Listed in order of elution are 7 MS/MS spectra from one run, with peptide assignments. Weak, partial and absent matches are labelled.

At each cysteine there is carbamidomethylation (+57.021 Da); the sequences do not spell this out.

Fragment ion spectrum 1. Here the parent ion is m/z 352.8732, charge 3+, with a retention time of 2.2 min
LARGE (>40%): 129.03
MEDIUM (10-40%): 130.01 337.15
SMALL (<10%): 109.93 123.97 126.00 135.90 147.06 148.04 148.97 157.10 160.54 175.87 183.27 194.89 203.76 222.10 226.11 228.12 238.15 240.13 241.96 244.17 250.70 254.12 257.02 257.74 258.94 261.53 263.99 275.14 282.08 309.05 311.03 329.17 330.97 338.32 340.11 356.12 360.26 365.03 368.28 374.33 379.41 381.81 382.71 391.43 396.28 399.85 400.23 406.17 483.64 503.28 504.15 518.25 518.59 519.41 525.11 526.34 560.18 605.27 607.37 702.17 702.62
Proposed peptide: EKPPSSGVKK, high
Fragment ions:
147.06  y1 +K
275.14  y2 +K
518.25  y5 +SGV
605.27  y6 +S
400.23  y8++ +PP
129.03  y1-H2O
337.15  b3-H2O

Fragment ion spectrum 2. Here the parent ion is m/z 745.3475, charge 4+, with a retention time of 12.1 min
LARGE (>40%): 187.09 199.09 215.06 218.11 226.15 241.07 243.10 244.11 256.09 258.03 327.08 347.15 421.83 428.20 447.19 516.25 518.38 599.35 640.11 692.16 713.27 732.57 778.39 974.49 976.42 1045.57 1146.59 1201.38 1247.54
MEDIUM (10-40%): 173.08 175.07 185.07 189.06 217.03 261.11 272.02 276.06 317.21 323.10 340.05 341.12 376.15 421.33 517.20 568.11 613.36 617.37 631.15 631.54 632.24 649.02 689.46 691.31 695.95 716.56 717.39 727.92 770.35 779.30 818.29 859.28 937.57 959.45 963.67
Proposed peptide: GSPSHSKSPAYTPQNLDSESESGSSIAEK at M+1, high
Fragment ions:
276.06  y2 +EK
347.15  y3 +A
691.31  y7
778.39  y8 +S
713.27  b14++
770.35  b15++ +N
779.30  y8 isotope

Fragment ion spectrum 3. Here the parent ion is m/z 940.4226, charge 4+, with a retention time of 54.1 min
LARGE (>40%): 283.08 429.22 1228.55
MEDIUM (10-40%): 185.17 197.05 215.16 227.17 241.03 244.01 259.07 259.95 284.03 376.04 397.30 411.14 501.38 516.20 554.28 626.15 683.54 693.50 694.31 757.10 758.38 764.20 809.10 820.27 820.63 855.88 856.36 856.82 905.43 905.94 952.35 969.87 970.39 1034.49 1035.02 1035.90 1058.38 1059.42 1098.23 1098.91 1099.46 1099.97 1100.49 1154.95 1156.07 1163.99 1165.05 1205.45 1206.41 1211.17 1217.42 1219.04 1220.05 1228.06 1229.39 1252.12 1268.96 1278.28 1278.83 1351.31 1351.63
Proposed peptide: unknown

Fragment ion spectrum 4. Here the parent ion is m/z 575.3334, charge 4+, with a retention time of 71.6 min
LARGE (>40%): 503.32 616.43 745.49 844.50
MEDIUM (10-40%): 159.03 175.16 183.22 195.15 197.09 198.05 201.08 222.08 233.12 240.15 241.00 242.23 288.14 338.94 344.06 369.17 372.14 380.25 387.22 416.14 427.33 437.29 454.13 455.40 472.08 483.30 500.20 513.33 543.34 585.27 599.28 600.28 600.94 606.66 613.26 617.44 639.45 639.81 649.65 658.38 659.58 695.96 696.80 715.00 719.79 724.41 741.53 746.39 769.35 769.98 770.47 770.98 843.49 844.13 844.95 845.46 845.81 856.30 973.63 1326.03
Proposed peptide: SISLALRPTSGLLGTWQTQLR, very low
Fragment ions:
175.16  y1 +R
416.14  y3 +QL
201.08  b2 +SI
472.08  b5 +SLA
585.27  b6 +L
741.53  b7 +R
500.20  y4-NH3
724.41  b7-NH3
288.14  y2 or b3
599.28  b12++ or y10-H2O++
159.03  immonium W

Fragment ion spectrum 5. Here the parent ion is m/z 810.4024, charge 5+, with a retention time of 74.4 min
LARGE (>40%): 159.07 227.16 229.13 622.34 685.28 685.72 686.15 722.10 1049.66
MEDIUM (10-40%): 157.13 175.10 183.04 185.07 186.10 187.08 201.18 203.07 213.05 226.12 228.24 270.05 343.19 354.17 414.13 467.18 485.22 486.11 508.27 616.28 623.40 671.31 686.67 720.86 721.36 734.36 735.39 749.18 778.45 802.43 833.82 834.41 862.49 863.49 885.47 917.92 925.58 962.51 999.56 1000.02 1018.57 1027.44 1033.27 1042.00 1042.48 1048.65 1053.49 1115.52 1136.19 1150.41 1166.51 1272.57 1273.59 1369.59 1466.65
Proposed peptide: ESHLLNDEDLTQAKPIYGGWLLLAPDGTDFDNPVHR at M+1, moderate; else ESHLLNDEDLTQ[+0.9840]AKPIYGGWLLLAPDGTDFDNPVHR, very low
Fragment ions for the leading candidate:
175.10  y1 +R
508.27  y4 +PVH
622.34  y5 +N
999.56  y8 +DFD
1272.57  y11 +DGT
1369.59  y12 +P
685.28  y12++
720.86  y13++ +A
833.82  y15++ +LL
354.17  b3 +ESH
467.18  b4 +L
1053.49  b9
1166.51  b10 +L
1466.65  b13 +TQA
1042.00  b19++
157.13  y1-H2O
159.07  immonium W
623.40  y5 isotope
1273.59  y11 isotope

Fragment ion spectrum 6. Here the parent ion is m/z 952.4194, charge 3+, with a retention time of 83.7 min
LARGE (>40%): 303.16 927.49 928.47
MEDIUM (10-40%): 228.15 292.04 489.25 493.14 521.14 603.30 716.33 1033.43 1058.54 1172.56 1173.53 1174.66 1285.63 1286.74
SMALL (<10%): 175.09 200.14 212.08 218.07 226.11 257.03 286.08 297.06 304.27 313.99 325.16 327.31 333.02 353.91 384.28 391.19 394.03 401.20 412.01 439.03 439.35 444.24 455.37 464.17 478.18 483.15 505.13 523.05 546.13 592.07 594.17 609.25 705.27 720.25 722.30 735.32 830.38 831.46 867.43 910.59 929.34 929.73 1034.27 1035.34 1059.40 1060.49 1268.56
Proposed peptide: no peptide assigned

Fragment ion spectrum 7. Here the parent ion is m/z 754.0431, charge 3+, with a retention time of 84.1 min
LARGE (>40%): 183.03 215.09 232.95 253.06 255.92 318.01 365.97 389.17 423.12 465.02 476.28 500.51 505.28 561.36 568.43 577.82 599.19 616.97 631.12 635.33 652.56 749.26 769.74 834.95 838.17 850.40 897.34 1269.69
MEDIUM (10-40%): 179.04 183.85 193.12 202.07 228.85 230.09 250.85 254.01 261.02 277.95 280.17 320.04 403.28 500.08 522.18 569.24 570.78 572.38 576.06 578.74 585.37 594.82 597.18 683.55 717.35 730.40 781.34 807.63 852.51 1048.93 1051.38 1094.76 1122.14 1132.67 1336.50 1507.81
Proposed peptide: GPGPGGIVNYNQMPLGPYVTDI at M+1, low
Fragment ions:
365.97  b5
423.12  b6 +G
635.33  b8 +IV
749.26  b9 +N
577.82  b12++ +YNQ

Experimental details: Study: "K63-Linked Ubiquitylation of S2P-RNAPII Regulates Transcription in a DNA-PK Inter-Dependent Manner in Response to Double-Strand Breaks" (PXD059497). The sample comes from Homo sapiens. Sample details: strain: U2OS; material: cell lysate immunoprecipitate; treatment: neocarzinostatin; time: 2 h; antibody: control IgG; extract: immunoprecipitation, on-bead digestion. Proteolysis was carried out with trypsin. Measured on Orbitrap Fusion Lumos (HCD). Low-resolution MS/MS; allow 0.5 m/z on fragment masses.